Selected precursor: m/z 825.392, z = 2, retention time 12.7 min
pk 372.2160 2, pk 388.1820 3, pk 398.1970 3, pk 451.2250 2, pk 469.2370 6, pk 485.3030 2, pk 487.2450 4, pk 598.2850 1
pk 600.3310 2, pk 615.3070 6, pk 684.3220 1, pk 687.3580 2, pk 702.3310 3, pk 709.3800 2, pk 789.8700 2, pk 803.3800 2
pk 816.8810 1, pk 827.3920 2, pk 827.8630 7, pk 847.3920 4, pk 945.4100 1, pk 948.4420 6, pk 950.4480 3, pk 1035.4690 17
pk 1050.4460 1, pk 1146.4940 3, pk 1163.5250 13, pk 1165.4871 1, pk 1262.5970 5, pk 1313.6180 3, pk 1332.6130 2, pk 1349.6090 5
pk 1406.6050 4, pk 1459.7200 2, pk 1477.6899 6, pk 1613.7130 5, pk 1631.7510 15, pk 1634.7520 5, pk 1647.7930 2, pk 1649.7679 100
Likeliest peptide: ATGASVQSTC(+57.02)SDIQPK (confident, 99%)
Calculated monoisotopic mass: 1648.7726 Da | From protein: T-complex protein 1 subunit eta (PDIGIT_LOCUS12057, A0A9W4UQ31) | Neutral mass: 1648.769 Da | Order not shown by the fragments: G3-A4, P15-K16
Ions assigned: precursor+ = 1649.7679 | y(9)+ = 1035.4690 | y(10)+ = 1163.5250 | b(7)+ = 615.3070 | y(14)+ = 1477.6899 | y(8)+ = 948.4420 | b(6)-H2O+ = 469.2370 | y(11)+ = 1262.5970 | y(12)+ = 1349.6090 | b(14)+ = 1406.6050 | y(7)+ = 847.3920 | b(6)+ = 487.2450 | b(8)+ = 702.3310 | b(5)+ = 388.1820 | y(10)-NH3+ = 1146.4940 | y(12)-NH3+ = 1332.6130 | y(5)+ = 600.3310 | b(9)+ = 803.3800 | y(6)+ = 687.3580 | y(4)+ = 485.3030 | y(3)+ = 372.2160 | y(15)++ = 789.8700 | b(8)-H2O+ = 684.3220 | b(7)-NH3+ = 598.2850 | b(11)+ = 1050.4460 | precursor-NH3++ = 816.8810 | b(12)+ = 1165.4871 | b(10)-H2O+ = 945.4100

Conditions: Organism of origin: Periconia digitata. Recorded for this sample: strain: Y3 (CNCM I-4278); material: mycelium. Protein cleavage by trypsin. Recorded on timsTOF Pro.